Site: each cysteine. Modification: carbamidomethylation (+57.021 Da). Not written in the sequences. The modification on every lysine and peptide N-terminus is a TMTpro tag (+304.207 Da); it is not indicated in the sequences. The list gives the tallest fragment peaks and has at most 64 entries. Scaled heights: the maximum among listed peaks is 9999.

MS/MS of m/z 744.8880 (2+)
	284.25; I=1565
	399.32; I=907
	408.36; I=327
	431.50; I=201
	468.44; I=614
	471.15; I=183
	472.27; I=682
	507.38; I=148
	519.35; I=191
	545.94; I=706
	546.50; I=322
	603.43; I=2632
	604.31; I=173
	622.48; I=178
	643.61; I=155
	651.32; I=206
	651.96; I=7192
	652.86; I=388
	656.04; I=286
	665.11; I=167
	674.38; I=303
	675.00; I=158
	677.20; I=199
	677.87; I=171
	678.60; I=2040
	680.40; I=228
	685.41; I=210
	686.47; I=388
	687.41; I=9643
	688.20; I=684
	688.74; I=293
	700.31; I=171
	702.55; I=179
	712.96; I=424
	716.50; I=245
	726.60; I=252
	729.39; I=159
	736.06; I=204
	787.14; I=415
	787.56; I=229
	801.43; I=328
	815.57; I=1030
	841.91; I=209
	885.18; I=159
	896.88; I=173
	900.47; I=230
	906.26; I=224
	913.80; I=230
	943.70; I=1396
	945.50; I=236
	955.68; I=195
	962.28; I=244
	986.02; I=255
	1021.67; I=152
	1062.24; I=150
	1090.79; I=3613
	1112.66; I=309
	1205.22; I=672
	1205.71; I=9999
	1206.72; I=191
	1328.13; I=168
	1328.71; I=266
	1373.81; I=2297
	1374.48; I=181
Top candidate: YSFLQFDPAP
Estimated confidence: 0.99
Elemental formula: C66[13C]7H102N12[15N]2O19 | Theoretical neutral mass: 1487.7621 Da | Bond coverage: 6 of 9 | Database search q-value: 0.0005 | Precursor neutral mass: 1487.761 Da | Termini: one end was not made by the enzyme
Peak labels: 284.25 y3, 399.32 y4, 468.44 b1, 546.50 y5, 736.06 prec-H2O^2, 815.57 b4, 943.70 b5, 1090.79 b6, 1205.71 b7, 1206.72 b7+i, 1373.81 b9

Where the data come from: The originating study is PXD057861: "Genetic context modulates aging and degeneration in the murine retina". Sample species: Mus musculus. enzyme=trypsin. Precursors were fragmented using CID; instrument: Orbitrap Eclipse. Fragments were measured at unit resolution, so match them within 0.5 m/z.